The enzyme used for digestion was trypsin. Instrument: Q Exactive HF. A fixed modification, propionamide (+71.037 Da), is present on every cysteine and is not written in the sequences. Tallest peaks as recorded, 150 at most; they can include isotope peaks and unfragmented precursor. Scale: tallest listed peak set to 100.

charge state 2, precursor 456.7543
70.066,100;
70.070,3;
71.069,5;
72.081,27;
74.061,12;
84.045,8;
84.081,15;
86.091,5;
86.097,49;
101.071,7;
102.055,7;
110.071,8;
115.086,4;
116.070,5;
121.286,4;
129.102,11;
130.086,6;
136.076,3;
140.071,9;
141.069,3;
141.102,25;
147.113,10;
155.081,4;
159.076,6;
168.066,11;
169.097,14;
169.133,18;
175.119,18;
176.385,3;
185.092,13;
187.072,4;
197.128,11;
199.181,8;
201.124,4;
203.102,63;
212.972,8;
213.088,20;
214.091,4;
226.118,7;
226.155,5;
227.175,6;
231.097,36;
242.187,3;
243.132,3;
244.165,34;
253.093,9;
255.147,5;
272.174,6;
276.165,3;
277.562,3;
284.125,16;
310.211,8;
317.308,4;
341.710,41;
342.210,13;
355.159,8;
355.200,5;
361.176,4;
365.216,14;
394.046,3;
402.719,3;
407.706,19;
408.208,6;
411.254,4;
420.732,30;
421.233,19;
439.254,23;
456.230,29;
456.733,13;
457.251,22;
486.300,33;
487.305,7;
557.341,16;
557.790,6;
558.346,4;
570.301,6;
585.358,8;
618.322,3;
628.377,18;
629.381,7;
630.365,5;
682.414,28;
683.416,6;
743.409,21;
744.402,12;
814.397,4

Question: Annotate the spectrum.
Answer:
147.113 y1 +K
244.165 y2 +P
585.358 y5 +VLE
682.414 y6 +P
341.710 y6++
231.097 b2 +TE
129.102 y1-H2O
130.086 y1-NH3
226.155 y2-H2O
355.200 y3-H2O
213.088 b2-H2O
74.061 a1
203.102 a2
169.133 int. PV-CO
197.128 int. PV
243.132 int. LE
310.211 int. PVL
439.254 int. EPVL
70.066 imm. P
72.081 imm. V
84.045 imm. E-H2O
84.081 imm. K-NH3
86.097 imm. L/I
102.055 imm. E
71.069 imm. P iso1
214.091 b2-H2O iso1
342.210 y6++ iso1
683.416 y6 iso1

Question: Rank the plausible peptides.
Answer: TEPVLEPK (prob. 0.99)

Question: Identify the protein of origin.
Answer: Serine/arginine repetitive matrix protein 1 (SRRM1, A0A3Q1MSC8), residues 250 to 257.

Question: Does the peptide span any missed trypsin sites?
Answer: No missed sites.

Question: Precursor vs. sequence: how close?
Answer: m/z (calc) = 456.7555; error = -2.6 ppm.